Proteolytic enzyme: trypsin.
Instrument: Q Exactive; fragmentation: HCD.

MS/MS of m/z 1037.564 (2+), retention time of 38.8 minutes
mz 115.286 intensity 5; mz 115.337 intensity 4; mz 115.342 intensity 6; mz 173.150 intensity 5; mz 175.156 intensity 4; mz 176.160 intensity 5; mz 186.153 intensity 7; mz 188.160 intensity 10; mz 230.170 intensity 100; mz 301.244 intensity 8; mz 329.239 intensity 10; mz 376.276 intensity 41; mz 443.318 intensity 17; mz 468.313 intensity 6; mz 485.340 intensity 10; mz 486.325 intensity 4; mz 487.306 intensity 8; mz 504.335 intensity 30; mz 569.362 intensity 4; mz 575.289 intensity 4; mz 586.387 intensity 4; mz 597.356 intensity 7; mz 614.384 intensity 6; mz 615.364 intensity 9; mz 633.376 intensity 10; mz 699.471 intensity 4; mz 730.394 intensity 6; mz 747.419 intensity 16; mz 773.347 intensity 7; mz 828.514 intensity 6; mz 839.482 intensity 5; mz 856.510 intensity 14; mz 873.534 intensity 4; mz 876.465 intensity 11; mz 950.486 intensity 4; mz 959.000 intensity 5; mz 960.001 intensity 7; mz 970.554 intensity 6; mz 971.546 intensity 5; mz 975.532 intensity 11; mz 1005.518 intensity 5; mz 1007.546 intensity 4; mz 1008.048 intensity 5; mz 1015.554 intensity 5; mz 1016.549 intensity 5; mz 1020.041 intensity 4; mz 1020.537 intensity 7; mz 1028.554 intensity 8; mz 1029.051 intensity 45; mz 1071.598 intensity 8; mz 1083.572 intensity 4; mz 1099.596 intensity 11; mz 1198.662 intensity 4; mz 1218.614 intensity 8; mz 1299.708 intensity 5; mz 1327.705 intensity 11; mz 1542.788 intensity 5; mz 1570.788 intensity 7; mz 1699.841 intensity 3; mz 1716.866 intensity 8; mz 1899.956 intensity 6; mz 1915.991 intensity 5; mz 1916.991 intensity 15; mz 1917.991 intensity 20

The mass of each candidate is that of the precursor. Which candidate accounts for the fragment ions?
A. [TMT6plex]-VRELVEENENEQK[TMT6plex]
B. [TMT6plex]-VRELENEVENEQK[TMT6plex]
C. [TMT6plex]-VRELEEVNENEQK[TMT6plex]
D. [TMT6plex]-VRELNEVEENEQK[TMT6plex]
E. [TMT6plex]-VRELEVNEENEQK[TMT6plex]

[TMT6plex]-VRELENEVENEQK[TMT6plex], labeled B. How many b and y ions does each candidate match? 11 for A, 16 for B, 13 for C, 13 for D and 14 for E.

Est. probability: 0.99
What each peak is: cleaved tag (230.17), parent-NH3++ (1029.05), y1+ (376.28), y2+ (504.34), y4+ (747.42), b5+ (856.51), y6+ (975.53), b9+ (1327.71), b7+ (1099.60), y5+ (876.47), b2+ (485.34), y3+ (633.38), b1+ (329.24), y3-H2O+ (615.36), parent-H2O++ (1028.55), a1+ (301.24), y2-NH3+ (487.31), a7+ (1071.60), y8+ (1218.61), b11+ (1570.79), b3-NH3+ (597.36), a5+ (828.51), b3+ (614.38), b6+ (970.55), y4-NH3+ (730.39), b2-NH3+ (468.31), a11+ (1542.79), b5-NH3+ (839.48), a9+ (1299.71), b8+ (1198.66), y2-H2O+ (486.33), a3+ (586.39)